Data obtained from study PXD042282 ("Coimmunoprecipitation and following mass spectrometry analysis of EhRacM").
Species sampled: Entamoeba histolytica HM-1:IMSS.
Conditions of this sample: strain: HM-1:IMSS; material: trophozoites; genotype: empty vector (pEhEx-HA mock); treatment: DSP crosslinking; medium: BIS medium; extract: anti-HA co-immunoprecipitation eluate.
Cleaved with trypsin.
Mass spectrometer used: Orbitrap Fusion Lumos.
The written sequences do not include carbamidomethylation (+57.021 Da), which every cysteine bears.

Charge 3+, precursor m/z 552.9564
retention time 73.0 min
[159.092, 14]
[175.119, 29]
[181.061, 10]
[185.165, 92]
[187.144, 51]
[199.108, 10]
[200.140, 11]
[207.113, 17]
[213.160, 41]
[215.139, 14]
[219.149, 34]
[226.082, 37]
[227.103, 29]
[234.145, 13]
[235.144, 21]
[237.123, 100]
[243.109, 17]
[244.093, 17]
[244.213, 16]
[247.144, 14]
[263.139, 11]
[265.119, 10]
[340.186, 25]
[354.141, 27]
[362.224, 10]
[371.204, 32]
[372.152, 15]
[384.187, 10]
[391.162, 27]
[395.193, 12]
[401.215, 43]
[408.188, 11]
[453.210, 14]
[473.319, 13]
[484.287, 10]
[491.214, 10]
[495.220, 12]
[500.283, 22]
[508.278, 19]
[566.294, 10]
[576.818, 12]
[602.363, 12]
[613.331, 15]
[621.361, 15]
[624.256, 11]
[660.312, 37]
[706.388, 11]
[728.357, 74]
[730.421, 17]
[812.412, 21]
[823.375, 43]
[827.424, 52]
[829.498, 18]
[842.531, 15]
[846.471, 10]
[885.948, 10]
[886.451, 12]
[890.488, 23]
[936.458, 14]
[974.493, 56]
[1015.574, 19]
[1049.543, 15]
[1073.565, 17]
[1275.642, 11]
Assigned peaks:
- 234.145: y2 +SK
- 371.204: y3 +H
- 484.287: y4 +L
- 613.331: y5 +E
- 728.357: y6 +D
- 827.424: y7 +V
- 974.493: y8 +F
- 1073.565: y9 +V
- 244.093: b2 +EN
- 372.152: b3 +Q
- 226.082: b2-H2O
- 354.141: b3-H2O
- 453.210: b4-H2O
- 566.294: b5-H2O
- 491.214: int(FVDE)
- 495.220: int(DELH)
Plausible peptides: {"ENQVLVFVDELHSK": "99%"}
PTMs: none
Elemental formula: C74H117N19O24
Calculated monoisotopic mass: 1655.8519 Da
Bond coverage: 10 of 13
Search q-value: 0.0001
Protein match: Uncharacterized protein (EHI_029550, C4M7V6)
Protein's organism: Entamoeba histolytica
Neutral mass: 1655.847 Da
Order not shown by the fragments: E1-N2, V4-L5, S13-K14
Likely interfering peptide: TYSSFNELDHWVQEGLKR (4+), giving y1 175.119, b2 265.119, y4 473.319, y5 602.363, y6 730.421, y8 1015.574